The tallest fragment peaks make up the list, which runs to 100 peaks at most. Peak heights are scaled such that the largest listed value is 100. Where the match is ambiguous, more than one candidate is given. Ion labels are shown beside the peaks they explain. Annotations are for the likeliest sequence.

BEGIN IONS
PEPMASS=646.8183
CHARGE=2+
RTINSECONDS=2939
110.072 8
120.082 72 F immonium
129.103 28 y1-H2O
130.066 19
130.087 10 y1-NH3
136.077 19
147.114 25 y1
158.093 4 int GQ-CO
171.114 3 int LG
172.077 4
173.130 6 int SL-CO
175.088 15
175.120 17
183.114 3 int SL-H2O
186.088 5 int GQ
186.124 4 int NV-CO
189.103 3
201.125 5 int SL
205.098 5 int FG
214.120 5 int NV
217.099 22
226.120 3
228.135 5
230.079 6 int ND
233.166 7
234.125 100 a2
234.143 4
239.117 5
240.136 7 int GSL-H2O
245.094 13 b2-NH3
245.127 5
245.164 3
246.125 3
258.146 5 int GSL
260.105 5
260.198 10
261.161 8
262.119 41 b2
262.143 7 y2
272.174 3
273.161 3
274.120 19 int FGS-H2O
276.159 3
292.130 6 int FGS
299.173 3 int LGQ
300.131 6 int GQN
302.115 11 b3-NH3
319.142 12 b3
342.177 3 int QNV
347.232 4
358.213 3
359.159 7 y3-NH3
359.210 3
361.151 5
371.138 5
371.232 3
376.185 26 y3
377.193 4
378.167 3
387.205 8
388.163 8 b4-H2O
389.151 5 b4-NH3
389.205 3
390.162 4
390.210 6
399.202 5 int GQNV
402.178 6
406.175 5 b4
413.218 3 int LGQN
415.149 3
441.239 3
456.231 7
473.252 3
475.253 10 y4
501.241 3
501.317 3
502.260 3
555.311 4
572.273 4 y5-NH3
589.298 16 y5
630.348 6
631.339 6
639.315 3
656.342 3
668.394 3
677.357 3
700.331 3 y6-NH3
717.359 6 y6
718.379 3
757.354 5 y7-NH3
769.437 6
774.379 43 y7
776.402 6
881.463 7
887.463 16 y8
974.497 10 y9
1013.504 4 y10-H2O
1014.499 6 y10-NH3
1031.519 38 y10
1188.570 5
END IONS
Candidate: NFGSLGQNVNDK
Certainty: confident, 99%
Modified residues: none | Chemical formula: C54H85N17O20 | Calculated monoisotopic mass: 1291.6157 Da | Precursor mass error: +4.9 ppm | Intensity explained: 67% | Backbone bonds with an ion: 10 of 11 | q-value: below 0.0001 | Source protein: Uncharacterized protein (CAALFM_C306540CA, A0A1D8PKK7) | Residues: 226-237 | Organism: Candida albicans | Order not shown by the fragments: N1-F2

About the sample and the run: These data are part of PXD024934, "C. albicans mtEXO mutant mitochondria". The origin of the sample is Candida albicans. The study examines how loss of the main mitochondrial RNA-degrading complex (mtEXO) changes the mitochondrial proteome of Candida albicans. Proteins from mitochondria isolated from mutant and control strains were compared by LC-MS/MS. Sample conditions: material: isolated mitochondria; extract: FASP trypsin digest. The protein sample was treated with trypsin for digestion. Measured on LTQ Orbitrap Elite (HCD).